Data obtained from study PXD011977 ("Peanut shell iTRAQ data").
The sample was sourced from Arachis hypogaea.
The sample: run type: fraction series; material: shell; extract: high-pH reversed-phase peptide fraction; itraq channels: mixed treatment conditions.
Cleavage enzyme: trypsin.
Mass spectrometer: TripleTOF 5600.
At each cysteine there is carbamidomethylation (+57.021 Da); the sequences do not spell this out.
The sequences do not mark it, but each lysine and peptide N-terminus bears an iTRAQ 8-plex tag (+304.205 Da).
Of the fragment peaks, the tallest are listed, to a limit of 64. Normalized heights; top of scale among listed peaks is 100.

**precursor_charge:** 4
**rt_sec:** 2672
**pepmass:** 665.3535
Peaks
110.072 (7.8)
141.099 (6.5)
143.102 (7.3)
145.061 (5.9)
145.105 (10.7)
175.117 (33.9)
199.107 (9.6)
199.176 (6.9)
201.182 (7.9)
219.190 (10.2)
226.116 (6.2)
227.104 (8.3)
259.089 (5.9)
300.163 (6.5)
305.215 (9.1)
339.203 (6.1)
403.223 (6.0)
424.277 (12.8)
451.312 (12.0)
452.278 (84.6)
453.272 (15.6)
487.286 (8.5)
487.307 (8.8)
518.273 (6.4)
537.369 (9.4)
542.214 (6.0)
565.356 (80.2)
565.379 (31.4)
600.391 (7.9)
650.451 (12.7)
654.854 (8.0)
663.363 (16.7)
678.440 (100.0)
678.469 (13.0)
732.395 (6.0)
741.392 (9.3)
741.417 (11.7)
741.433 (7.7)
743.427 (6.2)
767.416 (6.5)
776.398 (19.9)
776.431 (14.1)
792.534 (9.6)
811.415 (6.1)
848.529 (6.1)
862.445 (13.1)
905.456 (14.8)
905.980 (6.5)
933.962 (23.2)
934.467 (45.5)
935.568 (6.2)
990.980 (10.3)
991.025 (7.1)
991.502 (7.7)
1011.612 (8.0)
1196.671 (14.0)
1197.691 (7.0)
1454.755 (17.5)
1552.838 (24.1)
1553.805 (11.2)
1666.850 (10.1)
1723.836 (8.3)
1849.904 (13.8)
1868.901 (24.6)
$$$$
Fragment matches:
mz,ion
145.061,internal-GS
175.117,y(1)
226.116,internal-PQ
259.089,internal-EE
339.203,internal-PQL
403.223,y(3)
424.277,a(1)
452.278,b(1)
537.369,a(2)
565.356,b(2)
650.451,a(3)
654.854,y(11)-17(2+)
663.363,y(11)(2+)
678.440,b(3)
741.433,y(6)
767.416,y(13)-18(2+)
776.398,y(13)(2+)
905.456,y(16)(2+)
933.962,y(17)(2+)
934.467,y(17)(2+) isotope
935.568,b(6)
1196.671,y(10)
1454.755,y(12)
1849.904,y(17)-17
Proposed sequence: FILIGSGNPEEGELRPQLLDR picked at isotope +1, fairly high, 85%
Modified residues: only the fixed ones; Theoretical neutral mass: 2656.4491 Da; Matched intensity: 58%; Bonds covered: 13 of 20